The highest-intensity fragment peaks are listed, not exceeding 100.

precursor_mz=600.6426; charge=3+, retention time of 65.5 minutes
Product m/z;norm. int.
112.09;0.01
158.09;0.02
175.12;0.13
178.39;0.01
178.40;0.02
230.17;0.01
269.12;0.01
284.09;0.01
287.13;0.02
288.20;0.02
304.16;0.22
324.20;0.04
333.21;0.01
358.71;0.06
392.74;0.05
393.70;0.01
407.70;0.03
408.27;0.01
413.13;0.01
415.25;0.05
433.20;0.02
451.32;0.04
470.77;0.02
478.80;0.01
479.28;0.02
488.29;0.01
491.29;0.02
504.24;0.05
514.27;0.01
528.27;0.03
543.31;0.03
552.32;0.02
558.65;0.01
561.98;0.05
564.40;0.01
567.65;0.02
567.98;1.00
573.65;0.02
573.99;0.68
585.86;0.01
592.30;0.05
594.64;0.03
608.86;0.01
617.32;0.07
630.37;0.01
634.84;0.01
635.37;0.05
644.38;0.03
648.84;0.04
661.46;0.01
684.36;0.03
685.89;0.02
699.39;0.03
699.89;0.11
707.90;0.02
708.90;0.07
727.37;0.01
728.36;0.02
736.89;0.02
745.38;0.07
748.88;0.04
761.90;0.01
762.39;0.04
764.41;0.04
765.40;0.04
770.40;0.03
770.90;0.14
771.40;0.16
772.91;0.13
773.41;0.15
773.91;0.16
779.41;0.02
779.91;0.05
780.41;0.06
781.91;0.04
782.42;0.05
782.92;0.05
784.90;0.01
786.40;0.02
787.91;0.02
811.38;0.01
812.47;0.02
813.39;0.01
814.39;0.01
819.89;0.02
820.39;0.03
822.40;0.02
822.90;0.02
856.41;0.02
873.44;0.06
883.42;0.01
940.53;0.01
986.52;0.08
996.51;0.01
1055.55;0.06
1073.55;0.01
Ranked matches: {"(tmtpro)-WRS(ph)LQQLAEER": 0.99}
Chemical formula: C69[13C]7H124N21[15N]2O25P
Monoisotopic mass: 1798.9052 Da
Error: +0.4 ppm
Species: Homo sapiens
Order not shown by the fragments: none
Peak labels: imm R-17 = 112.09, y1-17 = 158.09, y1 = 175.12, y2-17 = 287.13, y2 = 304.16, b2(2+) = 324.20, b3-98(2+) = 358.71, b3(2+) = 407.70, b4-98(2+) = 415.25, y3 = 433.20, b5-98(2+) = 479.28, b1 = 491.29, y4 = 504.24, b5(2+) = 528.27, b6-98(2+) = 543.31, precursor-98(3+) = 567.98, b6(2+) = 592.30, precursor-18(3+) = 594.64, y5 = 617.32, b2-17 = 630.37, b8-98(2+) = 635.37, b7(2+) = 648.84, b8(2+) = 684.36, b9-98(2+) = 699.89, y6-18 = 727.37, y6-17 = 728.36, y6 = 745.38, b9(2+) = 748.88, b10-98(2+) = 764.41, a3 = 786.40, b3 = 814.39, y7-17 = 856.41, y7 = 873.44, y8 = 986.52

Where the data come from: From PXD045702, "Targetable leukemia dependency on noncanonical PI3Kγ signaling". Species: Homo sapiens. Urea lysis, reduction/alkylation, LysC/trypsin digestion, TMTpro-18plex labelling, Fe-NTA phosphopeptide enrichment (mini-phos), StageTip desalting; nanoLC on Accucore C18 column, Orbitrap Fusion Lumos with FAIMSpro, high-resolution MS2. Sample conditions: extract: phosphopeptide enrichment (Fe-NTA). Proteolysis: trypsin. Instrument used: Orbitrap Fusion Lumos. Fragmentation used: HCD.